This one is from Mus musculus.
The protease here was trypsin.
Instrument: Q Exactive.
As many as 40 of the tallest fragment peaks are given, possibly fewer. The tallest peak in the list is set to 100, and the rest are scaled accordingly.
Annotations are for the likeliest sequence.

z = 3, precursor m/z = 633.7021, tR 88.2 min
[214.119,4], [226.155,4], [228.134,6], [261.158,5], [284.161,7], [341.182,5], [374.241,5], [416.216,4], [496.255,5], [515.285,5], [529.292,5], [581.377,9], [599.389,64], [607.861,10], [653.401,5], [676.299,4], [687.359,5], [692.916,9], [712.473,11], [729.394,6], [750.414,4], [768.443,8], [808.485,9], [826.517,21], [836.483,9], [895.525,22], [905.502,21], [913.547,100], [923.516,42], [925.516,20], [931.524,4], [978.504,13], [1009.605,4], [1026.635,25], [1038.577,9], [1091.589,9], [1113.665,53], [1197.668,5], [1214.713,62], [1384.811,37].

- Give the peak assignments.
  261.16	y2
374.24	y3
599.39	y5
712.47	y6
826.52	y7
913.55	y8
1026.64	y9
1113.67	y10
1214.71	y11
607.86	y11^2+
1384.81	y13
692.92	y13^2+
416.22	b4
515.29	b5
1009.61	y9-NH3
284.16	b3-H2O
214.12	int. NV
226.16	int. PK
228.13	int. IN

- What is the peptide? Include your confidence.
  STINVGLTSISNLPKLNK, near certain

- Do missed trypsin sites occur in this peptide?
  The count is 1, after K15.

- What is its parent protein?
  Acidic leucine-rich nuclear phosphoprotein 32 family member A (Anp32a, O35381), residues 48 to 65.

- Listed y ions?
  y2, y3, y5, y6, y7, y8, y9, y10, y11 and y13.

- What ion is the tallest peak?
  It is y8 at m/z 913.547: the last 8 residues (SNLPKLNK), charge 1+.